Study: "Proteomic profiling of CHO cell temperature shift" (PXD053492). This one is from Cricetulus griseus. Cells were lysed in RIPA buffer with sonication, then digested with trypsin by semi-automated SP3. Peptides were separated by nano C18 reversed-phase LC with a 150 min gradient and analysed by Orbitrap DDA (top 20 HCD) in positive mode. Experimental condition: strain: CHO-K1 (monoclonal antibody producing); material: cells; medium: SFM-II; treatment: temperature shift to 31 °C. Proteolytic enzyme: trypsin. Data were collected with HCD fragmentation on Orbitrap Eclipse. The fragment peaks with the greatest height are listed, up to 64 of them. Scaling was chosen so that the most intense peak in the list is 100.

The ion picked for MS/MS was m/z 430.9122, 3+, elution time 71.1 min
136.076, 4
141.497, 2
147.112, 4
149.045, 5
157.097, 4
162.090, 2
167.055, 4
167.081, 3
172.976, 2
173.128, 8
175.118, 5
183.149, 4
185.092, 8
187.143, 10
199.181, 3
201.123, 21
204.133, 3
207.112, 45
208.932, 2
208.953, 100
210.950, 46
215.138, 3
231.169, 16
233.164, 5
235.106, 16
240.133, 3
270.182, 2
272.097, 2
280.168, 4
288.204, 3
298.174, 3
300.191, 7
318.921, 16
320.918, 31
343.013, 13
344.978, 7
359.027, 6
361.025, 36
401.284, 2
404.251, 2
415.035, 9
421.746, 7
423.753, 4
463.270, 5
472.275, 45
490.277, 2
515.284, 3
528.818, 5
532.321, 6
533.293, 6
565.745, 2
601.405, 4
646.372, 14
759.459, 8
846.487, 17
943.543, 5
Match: SFIPSLIEKEK, 99%
Elemental formula: C60H99N13O18
Theoretical neutral mass: 1289.7231 Da
Mass error: -6.4 ppm
Share of listed intensity explained: 30%
Backbone bonds with an ion: 8 of 10
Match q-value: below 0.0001
From protein: Ribosome biogenesis protein BOP1 (Bop1, G3HWM5)
Location: 231-241
Organism: Cricetulus griseus
Order not shown by the fragments: S1-F2, K9-E10
Matched peaks: 147.112 (y1+), 404.251 (y3+), 533.293 (y4+), 646.372 (y5+), 759.459 (y6+), 846.487 (y7+), 423.753 (y7++), 943.543 (y8+), 472.275 (y8++), 528.818 (y9++), 235.106 (b2+), 515.284 (y4-H2O+), 463.270 (y8-H2O++), 207.112 (a2+), 298.174 (internal IPS)